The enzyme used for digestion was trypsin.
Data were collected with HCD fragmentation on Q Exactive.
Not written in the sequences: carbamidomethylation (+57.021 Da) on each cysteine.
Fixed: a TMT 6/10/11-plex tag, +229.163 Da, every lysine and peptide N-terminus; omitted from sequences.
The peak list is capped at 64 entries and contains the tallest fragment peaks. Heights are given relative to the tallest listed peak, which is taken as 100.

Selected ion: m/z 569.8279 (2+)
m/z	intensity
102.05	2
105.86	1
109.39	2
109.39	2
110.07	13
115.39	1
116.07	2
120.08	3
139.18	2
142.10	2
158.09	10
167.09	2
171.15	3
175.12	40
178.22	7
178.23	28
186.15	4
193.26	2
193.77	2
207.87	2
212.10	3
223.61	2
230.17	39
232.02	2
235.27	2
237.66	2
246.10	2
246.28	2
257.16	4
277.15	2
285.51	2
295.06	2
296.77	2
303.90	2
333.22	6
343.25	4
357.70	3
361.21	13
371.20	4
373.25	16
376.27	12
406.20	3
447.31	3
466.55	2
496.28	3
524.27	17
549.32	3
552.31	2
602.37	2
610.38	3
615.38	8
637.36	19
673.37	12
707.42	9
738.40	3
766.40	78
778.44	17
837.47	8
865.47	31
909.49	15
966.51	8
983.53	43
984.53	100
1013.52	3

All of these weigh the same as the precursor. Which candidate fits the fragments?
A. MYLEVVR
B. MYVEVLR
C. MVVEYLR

Answer: A, MYLEVVR. Matched b and y ion counts: 9 for A, 5 for B and 3 for C.

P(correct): 0.99
Ion assignments: immonium E at 102.05; y1-NH3 at 158.09; y1 at 175.12; intact tag at 230.17; y2-NH3 at 257.16; int(YL) at 277.15; a1 at 333.22; b1 at 361.21; y3 at 373.25; int(YLE) at 406.20; a2 at 496.28; b2 at 524.27; y5 at 615.38; b3 at 637.36; a4 at 738.40; b4 at 766.40; y6 at 778.44; a5 at 837.47; b5 at 865.47